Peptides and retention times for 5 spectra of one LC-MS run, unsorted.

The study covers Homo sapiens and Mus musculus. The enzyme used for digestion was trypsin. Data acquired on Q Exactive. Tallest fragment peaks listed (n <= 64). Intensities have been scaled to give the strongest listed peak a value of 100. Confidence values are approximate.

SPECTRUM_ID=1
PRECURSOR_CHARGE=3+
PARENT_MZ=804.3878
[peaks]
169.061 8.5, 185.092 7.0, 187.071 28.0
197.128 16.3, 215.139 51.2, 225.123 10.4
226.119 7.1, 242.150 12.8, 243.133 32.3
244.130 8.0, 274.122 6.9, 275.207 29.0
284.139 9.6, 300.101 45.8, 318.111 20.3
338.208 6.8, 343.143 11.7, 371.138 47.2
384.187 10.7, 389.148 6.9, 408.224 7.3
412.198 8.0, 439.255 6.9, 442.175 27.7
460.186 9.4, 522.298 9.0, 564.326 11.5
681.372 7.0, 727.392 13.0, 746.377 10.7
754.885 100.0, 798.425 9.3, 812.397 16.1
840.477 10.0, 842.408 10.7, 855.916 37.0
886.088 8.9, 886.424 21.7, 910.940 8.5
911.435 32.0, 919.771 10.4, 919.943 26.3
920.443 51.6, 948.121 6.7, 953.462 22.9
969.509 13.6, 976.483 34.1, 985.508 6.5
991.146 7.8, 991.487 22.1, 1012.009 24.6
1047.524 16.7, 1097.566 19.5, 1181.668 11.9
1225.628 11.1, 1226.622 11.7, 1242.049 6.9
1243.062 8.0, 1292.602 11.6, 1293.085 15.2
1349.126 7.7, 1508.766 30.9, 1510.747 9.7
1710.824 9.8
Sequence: EGMAALQSDPWQQELYRNFK
Reliability: 0.99
Assignments: 169.06 b2-18 | 187.07 b2 | 215.14 internal EL-28 | 225.12 internal EL-18 | 242.15 internal LQ | 243.13 internal EL | 274.12 internal MAA | 284.14 internal PW | 300.10 b3-18 | 318.11 b3 | 371.14 b4-18 | 389.15 b4 | 408.22 y3 | 412.20 internal PWQ | 442.18 b5-18 | 460.19 b5 | 564.33 y4 | 727.39 y5 | 746.38 y11-17^2+ | 754.89 y11^2+ | 812.40 y12^2+ | 840.48 y6 | 855.92 y13^2+ | 910.94 y14-18^2+ | 911.44 y14-17^2+ | 919.94 y14^2+ | 920.44 y14^2+ isotope | 969.51 y7 | 976.48 y15^2+ | 1012.01 y16^2+ | 1047.52 y17^2+ | 1097.57 y8 | 1225.63 y9 | 1226.62 y9 isotope | 1508.77 y11 | 1710.82 y13
Elution time: 130.8 minutes

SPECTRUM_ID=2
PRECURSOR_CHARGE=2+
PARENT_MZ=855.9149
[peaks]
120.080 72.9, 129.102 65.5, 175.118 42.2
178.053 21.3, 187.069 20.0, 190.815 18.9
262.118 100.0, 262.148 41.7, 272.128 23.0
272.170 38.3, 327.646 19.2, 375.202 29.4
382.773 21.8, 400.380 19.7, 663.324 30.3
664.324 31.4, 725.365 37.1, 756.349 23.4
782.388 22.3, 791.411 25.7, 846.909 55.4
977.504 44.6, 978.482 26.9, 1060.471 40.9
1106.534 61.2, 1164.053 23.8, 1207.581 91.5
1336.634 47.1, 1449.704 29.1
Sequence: FNLETEWKNNYPR
Reliability: 0.99
Assignments: 120.08 imm F | 175.12 y1 | 262.12 b2 | 272.17 y2 | 375.20 b3 | 663.32 y5 | 725.37 y11^2+ | 782.39 y12^2+ | 791.41 y6 | 846.91 prec-18^2+ | 977.50 y7 | 1106.53 y8 | 1207.58 y9 | 1336.63 y10 | 1449.70 y11
Elution time: 104.1 minutes

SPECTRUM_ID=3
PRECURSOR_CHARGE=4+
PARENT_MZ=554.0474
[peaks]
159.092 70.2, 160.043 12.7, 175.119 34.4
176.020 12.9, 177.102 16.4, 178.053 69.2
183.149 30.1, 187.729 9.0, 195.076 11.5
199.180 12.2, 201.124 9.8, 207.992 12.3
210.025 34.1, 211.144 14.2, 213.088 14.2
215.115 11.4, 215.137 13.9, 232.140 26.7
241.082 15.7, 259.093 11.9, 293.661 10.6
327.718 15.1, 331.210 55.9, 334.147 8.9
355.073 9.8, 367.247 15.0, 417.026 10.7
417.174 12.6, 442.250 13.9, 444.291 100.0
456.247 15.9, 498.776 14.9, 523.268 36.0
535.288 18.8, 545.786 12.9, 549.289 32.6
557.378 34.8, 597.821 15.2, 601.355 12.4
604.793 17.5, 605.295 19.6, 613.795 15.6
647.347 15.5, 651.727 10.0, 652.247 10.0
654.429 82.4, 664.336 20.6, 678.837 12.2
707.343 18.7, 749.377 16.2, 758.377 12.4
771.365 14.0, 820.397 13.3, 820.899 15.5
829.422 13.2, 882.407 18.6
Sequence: EEGFPIRPHYFWPLLVGR
Reliability: 0.99
Assignments: 159.09 imm W | 175.12 y1 | 183.15 internal PI-28 | 211.14 internal PI | 215.12 y2-17 | 232.14 y2 | 241.08 b2-18 | 259.09 b2 | 327.72 y6^2+ | 331.21 y3 | 367.25 internal PIR | 444.29 y4 | 523.27 b9-18^2+ | 557.38 y5 | 601.36 internal PIRPH | 604.79 b10-18^2+ | 605.30 b10-17^2+ | 613.80 b10^2+ | 654.43 y6 | 771.37 b12-18^2+ | 820.40 b13-17^2+ | 820.90 b13-17^2+ isotope | 829.42 b7
Elution time: 135.5 minutes

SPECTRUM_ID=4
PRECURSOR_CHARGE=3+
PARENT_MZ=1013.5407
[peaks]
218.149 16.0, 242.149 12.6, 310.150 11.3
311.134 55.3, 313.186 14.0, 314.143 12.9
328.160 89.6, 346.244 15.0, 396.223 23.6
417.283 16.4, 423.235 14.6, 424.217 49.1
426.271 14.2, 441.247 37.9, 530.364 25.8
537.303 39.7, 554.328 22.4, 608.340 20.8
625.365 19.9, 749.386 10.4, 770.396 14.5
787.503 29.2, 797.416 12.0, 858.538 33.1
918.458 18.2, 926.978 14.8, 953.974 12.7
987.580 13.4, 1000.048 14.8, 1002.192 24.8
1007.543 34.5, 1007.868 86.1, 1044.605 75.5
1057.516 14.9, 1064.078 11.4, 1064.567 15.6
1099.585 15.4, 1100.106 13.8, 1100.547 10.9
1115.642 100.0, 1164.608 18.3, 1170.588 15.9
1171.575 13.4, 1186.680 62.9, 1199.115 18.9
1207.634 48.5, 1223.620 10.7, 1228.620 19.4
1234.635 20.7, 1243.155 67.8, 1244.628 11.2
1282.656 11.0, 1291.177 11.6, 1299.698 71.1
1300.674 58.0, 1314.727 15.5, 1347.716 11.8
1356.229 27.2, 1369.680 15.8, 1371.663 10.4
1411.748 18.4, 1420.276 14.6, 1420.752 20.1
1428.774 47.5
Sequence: QAQILASEAEKAEQINQAAGEASAVLAKAK
Reliability: 0.99
Assignments: 218.15 y2 | 242.15 internal QI | 310.15 b3-18 | 311.13 b3-17 | 313.19 internal AQI | 314.14 internal NQA | 328.16 b3 | 346.24 y3 | 417.28 y4 | 423.24 b4-18 | 424.22 b4-17 | 426.27 internal AQIL | 441.25 b4 | 530.36 y5 | 537.30 b5-17 | 554.33 b5 | 608.34 b6-17 | 625.37 b6 | 749.39 b14^2+ | 787.50 y8 | 797.42 b15-17^2+ | 858.54 y9 | 918.46 b17-17^2+ | 926.98 b17^2+ | 953.97 b18-17^2+ | 987.58 y10 | 1007.54 prec-18^3+ | 1007.87 prec-17^3+ | 1044.61 y11 | 1064.08 y21^2+ | 1099.59 y22^2+ | 1115.64 y12 | 1186.68 y13 | 1199.12 y24-17^2+ | 1207.63 y24^2+ | 1223.62 b12-17 | 1234.64 y25-17^2+ | 1243.16 y25^2+ | 1291.18 y26-17^2+ | 1299.70 y26^2+ | 1314.73 y14 | 1347.72 y27-17^2+ | 1356.23 y27^2+ | 1369.68 b13 | 1411.75 y15-17 | 1420.28 y28^2+ | 1428.77 y15
Elution time: 129.5 minutes

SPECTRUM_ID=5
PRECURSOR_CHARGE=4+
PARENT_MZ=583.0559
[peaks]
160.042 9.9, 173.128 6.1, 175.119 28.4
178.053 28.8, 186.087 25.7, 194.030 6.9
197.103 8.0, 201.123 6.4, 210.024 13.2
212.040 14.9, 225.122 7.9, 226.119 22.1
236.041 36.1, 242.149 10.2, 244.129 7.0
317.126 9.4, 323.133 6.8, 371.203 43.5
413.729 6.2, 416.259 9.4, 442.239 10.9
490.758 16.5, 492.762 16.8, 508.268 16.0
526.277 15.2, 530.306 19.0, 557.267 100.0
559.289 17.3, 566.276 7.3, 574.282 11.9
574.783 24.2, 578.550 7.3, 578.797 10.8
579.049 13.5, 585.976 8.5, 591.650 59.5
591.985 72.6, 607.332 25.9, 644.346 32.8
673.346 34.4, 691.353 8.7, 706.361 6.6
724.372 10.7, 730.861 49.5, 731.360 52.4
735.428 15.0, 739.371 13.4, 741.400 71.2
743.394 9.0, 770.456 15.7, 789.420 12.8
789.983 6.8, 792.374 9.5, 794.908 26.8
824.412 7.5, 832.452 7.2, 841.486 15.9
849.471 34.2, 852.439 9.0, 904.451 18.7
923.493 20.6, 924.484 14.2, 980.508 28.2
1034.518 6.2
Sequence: GRIDDLRYQIDDKPNNQIR
Reliability: 0.99
Assignments: 175.12 y1 | 197.10 b2-17 | 242.15 internal QI | 244.13 internal DK | 371.20 y6^2+ | 413.73 b7^2+ | 416.26 y3 | 442.24 b4 | 492.76 y8^2+ | 530.31 y4 | 557.27 b5 | 559.29 b9^2+ | 578.55 prec-18^4+ | 578.80 prec-17^4+ | 579.05 prec-17^4+ isotope | 591.65 y14^3+ | 591.99 y14^3+ isotope | 644.35 y5 | 673.35 b11^2+ | 724.37 y6-17 | 730.86 b12^2+ | 731.36 b12^2+ isotope | 741.40 y6 | 794.91 b13^2+
Elution time: 81.5 minutes